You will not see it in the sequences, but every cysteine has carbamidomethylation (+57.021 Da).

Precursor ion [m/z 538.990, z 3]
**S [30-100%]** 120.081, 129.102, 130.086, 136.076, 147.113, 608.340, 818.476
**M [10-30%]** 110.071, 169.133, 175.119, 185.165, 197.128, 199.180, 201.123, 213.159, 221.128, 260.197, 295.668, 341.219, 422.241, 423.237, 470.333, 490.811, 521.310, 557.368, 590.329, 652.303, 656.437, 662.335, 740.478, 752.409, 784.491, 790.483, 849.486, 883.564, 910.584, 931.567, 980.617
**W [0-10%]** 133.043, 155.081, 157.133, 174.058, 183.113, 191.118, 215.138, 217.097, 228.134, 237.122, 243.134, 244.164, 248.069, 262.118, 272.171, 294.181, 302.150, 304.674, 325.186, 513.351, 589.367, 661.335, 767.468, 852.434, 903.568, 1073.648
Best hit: VLEVTYGINIIKPR [very likely, 90%]
Modified residues: none; Calculated monoisotopic mass: 1613.9505 Da; Cleavages seen: 7 of 13; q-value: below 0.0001; Taxon: Mus musculus; Residues the ladder does not order: V1-L2, E3-T5, G7-I8, N9-I10, I11-K12
Peaks accounted for: y1 at 175.119, y2 at 272.171, y4 at 513.351, y6 at 740.478, y8 at 910.584, y9 at 1073.648, b2 at 213.159, a2 at 185.165, immonium Y at 136.076

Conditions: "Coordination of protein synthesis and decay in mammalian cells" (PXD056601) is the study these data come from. Sample from Mus musculus. The digestion used trypsin. Instrument used: Orbitrap Exploris 480. Fragmentation used: HCD.